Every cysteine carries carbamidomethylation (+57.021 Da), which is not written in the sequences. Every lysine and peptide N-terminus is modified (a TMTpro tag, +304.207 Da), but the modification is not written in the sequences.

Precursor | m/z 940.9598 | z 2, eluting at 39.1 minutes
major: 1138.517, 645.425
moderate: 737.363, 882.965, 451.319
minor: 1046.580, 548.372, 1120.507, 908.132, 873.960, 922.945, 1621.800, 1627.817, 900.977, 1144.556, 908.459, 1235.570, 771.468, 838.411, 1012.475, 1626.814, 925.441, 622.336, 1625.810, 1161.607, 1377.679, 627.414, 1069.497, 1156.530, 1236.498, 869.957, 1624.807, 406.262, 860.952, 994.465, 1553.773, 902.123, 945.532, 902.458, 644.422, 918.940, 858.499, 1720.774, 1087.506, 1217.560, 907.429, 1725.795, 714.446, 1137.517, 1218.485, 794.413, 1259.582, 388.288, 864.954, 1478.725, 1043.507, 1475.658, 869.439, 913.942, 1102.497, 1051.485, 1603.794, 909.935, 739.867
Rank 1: TSEDTSSGS[+79.9663]PPK
Posterior probability: 99%
Calculated mass: 1879.9061 Da | Intensity explained: 71% | Cleavages seen: 10 of 11 | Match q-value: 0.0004 | Taxon: Mus musculus | Residues the ladder does not order: S2-E3
Explained peaks:
1138.517  b9-H3PO4
645.425  y3
737.363  b4
451.319  y1
1046.580  y8-H3PO4
548.372  y2
1144.556  y8
1235.570  b10-H3PO4
771.468  y5-H3PO4
838.411  b5
1012.475  b7
925.441  b6
622.336  b3
1161.607  y9-H3PO4
1377.679  y11-H3PO4
627.414  y3-H2O
1069.497  b8
1236.498  b9
406.262  b1
994.465  b7-H2O
945.532  y7-H3PO4
858.499  y6-H3PO4
907.429  b6-H2O
714.446  y4-H3PO4
1218.485  b9-H2O
794.413  y4-H2O
1259.582  y9
1043.507  y7
1475.658  y11
869.439  y5
1051.485  b8-H2O

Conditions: Organism(s): Mus musculus. Sample details: material: bone marrow-derived macrophages. The proteins underwent trypsin digestion. Spectra from Orbitrap Eclipse, fragmentation method CID.